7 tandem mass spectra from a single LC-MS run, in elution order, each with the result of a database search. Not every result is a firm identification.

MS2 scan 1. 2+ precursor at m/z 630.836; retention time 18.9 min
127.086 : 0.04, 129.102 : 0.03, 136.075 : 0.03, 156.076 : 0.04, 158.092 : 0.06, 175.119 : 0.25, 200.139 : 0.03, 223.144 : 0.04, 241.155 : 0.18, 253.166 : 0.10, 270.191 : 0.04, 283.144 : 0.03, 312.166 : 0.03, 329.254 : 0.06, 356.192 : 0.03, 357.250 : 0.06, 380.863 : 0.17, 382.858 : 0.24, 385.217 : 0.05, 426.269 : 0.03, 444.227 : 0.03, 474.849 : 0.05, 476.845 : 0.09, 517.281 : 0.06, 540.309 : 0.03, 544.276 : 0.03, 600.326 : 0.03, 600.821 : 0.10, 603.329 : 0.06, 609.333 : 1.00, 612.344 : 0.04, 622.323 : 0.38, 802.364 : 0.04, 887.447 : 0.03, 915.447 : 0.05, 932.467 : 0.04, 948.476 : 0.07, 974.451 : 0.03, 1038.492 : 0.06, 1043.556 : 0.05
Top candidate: LRDENSSLK[Carbamyl]R [0.90]
Formula: C50H89N19O19 | Share of listed intensity explained: 27% | Bonds covered: 5 of 9 | Measured neutral mass: 1259.657 Da
Annotated peaks:
- y1 +R, 175.119
- b2 +LR, 270.191
- b3 +D, 385.217
- b7, 802.364
- b8 +L, 915.447
- y1-17, 158.092
- y8-17, 974.451
- b2-17, 253.166
- a8, 887.447
- p-17^2, 622.323

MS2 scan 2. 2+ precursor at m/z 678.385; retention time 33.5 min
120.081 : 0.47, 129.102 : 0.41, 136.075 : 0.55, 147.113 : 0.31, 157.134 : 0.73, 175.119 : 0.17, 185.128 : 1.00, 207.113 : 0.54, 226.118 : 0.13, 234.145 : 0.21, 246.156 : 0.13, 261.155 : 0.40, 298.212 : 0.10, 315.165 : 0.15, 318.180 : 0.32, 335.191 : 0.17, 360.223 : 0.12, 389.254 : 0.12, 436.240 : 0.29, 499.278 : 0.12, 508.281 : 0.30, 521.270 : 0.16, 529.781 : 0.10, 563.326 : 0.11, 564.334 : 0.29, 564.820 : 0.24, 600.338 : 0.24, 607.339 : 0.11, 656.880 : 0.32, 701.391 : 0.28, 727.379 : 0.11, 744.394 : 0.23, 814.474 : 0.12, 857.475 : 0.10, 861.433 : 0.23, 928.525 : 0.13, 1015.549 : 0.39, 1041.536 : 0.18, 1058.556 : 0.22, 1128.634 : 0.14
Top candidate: no peptide assigned
Measured neutral mass: 1354.755 Da

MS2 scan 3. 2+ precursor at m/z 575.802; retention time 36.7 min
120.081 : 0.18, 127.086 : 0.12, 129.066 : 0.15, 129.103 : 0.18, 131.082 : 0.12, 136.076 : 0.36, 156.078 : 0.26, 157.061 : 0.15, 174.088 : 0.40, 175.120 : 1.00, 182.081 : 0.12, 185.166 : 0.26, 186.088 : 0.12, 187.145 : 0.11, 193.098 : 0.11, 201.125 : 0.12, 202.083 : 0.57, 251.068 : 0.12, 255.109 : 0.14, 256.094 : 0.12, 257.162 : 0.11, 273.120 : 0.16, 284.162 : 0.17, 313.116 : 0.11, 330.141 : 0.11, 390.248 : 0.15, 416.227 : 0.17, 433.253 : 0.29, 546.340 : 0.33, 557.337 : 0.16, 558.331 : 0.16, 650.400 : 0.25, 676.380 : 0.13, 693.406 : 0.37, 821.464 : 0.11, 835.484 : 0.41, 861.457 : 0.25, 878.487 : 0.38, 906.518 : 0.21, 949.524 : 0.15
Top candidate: NSAGQFISK[Carbamyl]R [0.90]
Formula: C48H79N17O16 | Share of listed intensity explained: 60% | Bonds covered: 7 of 9 | Measured neutral mass: 1149.589 Da
Annotated peaks:
- y1 +R, 175.120
- y3 +SK[Carbamyl], 433.253
- y4 +I, 546.340
- y5 +F, 693.406
- y6 +Q, 821.464
- y7 +G, 878.487
- y8 +A, 949.524
- b2 +NS, 202.083
- b3 +A, 273.120
- b4 +G, 330.141
- y3-17, 416.227
- y5-17, 676.380
- y7-17, 861.457
- b3-18, 255.109
- b3-17, 256.094
- b4-17, 313.116
- a2, 174.088
- int AG, 129.066
- int GQ, 186.088
- int IS, 201.125
- Imm-F, 120.081

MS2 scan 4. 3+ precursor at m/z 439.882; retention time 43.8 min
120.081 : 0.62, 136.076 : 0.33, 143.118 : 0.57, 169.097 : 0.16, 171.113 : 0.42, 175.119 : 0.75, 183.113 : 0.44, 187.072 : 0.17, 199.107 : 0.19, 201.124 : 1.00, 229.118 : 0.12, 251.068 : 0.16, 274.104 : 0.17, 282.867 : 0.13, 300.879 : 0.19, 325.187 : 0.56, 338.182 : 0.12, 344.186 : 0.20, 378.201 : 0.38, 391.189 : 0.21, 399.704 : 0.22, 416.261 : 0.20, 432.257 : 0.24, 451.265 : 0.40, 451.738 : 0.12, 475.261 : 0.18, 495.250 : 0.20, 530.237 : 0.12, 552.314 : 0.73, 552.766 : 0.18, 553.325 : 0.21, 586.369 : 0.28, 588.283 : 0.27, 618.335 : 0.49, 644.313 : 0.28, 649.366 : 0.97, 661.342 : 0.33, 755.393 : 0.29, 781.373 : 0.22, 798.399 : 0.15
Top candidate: no peptide assigned
Measured neutral mass: 1316.624 Da

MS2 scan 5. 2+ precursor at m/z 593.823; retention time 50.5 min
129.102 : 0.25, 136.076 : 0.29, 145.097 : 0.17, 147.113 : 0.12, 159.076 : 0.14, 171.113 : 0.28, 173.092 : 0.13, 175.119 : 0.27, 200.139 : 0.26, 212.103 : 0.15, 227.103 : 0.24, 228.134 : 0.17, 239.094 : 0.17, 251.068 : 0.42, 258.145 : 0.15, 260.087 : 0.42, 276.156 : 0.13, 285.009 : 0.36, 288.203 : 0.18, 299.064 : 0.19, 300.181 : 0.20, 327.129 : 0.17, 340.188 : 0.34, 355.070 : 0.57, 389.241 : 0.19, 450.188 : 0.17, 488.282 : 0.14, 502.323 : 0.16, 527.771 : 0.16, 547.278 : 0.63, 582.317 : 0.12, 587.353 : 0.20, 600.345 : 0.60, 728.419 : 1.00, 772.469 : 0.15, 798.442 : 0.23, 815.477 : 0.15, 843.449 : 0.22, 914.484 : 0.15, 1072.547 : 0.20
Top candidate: IGTADPELLEK isolated at M+1 [0.99]
Formula: C52H88N12O19 | Share of listed intensity explained: 34% | Bonds covered: 9 of 10 | Measured neutral mass: 1185.631 Da (M+1 peak)
Annotated peaks:
- y1 +K, 147.113
- y2 +E, 276.156
- y3 +L, 389.241
- y4 +L, 502.323
- y6 +PE, 728.419
- y7 +D, 843.449
- y8 +A, 914.484
- y10 +GT, 1072.547
- b2 +IG, 171.113
- y1-18, 129.102
- y2-18, 258.145
- y10-18^2, 527.771
- int PEL, 340.188
- int PELLE, 582.317

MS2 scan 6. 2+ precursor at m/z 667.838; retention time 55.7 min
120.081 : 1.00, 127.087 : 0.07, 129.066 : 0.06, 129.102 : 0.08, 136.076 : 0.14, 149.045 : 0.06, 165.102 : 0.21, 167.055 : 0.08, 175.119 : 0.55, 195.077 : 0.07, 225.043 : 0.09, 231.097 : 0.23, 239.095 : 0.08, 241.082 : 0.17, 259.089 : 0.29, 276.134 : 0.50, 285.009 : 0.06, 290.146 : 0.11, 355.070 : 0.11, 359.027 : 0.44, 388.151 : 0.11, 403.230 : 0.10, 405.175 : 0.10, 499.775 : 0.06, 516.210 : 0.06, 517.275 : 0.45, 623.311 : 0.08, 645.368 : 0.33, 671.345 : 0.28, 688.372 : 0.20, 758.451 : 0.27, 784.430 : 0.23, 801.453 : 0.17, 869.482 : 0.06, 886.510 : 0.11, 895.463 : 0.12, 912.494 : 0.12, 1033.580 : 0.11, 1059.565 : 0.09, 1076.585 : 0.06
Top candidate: EEFQIK[Carbamyl]NIDR [0.90]
Formula: C57H91N17O20 | Share of listed intensity explained: 64% | Bonds covered: 7 of 9 | Measured neutral mass: 1333.661 Da
Annotated peaks:
- y1 +R, 175.119
- y2 +D, 290.146
- y3 +I, 403.230
- y4 +N, 517.275
- y5 +K[Carbamyl], 688.372
- y6 +I, 801.453
- y8 +FQ, 1076.585
- b2 +EE, 259.089
- y5-17, 671.345
- y6-17, 784.430
- y7-17, 912.494
- y8-17, 1059.565
- b2-18, 241.082
- b3-18, 388.151
- b4-18, 516.210
- a2, 231.097
- int FQ, 276.134
- int EFQ, 405.175
- Imm-F, 120.081

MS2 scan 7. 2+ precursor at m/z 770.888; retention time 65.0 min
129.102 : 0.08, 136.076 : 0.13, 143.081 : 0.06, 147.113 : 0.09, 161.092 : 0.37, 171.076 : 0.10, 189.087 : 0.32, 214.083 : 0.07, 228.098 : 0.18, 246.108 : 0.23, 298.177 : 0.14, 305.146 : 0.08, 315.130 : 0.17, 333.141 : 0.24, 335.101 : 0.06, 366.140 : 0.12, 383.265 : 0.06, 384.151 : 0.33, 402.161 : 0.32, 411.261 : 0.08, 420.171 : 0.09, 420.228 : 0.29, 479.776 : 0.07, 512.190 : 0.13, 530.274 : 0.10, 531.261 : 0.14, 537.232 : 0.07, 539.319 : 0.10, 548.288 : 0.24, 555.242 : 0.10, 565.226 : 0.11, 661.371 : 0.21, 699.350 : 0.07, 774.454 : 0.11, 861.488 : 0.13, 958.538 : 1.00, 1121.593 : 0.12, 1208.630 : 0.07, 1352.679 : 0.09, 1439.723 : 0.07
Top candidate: SSGTSYPDVLK[+43.0058]CLK [0.40]
Measured neutral mass: 1539.761 Da
Annotated peaks:
- y1 +K, 147.113
- y7, 861.488
- y8 +P, 958.538
- y8^2, 479.776
- y9 +Y, 1121.593
- y10 +S, 1208.630
- b4, 333.141
- b5 +S, 420.171
- y1-18, 129.102
- b3-18, 214.083
- b4-18, 315.130
- b5-18, 402.161
- b6-18, 565.226
- a4, 305.146
- int SGT-18, 228.098
- int SGT, 246.108
- int PDVLK[+43.0058]C, 699.350
- Imm-Y, 136.076

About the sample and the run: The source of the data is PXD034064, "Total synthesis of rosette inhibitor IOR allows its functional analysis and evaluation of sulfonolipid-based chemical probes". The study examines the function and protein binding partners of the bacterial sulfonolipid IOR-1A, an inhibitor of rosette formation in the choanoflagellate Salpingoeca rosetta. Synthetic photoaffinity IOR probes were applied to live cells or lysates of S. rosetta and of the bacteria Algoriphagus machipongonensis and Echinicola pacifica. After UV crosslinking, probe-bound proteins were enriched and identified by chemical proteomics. Protein cleavage by trypsin.